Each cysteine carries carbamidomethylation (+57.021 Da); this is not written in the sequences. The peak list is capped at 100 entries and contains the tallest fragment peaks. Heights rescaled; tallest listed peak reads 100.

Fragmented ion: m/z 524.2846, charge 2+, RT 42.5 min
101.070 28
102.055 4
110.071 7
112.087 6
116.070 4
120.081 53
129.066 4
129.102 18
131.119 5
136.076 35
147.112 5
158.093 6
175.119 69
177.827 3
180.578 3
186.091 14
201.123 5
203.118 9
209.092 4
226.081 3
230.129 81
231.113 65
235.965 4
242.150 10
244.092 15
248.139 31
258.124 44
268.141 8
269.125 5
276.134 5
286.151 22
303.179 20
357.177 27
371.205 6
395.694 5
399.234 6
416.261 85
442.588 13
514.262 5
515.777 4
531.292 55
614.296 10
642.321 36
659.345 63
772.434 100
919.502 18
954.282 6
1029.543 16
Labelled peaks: 772.434 is y6, 416.261 is y3, 175.119 is y1, 659.345 is y5, 531.292 is y4, 120.081 is immonium F, 258.124 is b2-H2O, 642.321 is y5-NH3, 248.139 is a2, 101.070 is a1, 357.177 is internal-LQD, 286.151 is y2-NH3, 303.179 is y2, 919.502 is y7, 244.092 is internal-QD, 614.296 is b5-H2O, 242.150 is internal-LQ, 158.093 is y1-NH3, 112.087 is immonium R-NH3, 371.205 is b3-H2O, 399.234 is y3-NH3, 276.134 is b2, 514.262 is y4-NH3, 515.777 is prec-NH3(2+)
Shortlist:
* QFLQDIQR	almost certain, 99%
Mods: none | Molecular formula: C46H74N14O14 | Calculated mass: 1046.5509 Da | Explained intensity: 69% | From protein: Outer membrane efflux protein (HMPREF9195_01034, A0AA87TF86) | Precursor neutral mass: 1046.555 Da | Residues whose order the peaks leave open: none

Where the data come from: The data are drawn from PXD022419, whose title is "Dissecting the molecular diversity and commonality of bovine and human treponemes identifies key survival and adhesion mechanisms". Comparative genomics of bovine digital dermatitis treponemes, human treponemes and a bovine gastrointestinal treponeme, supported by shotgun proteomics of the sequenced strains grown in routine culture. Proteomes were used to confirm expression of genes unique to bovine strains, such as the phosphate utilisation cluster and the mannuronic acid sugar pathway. The sample: material: cell pellet. The sample was digested using trypsin. Spectra from Q Exactive.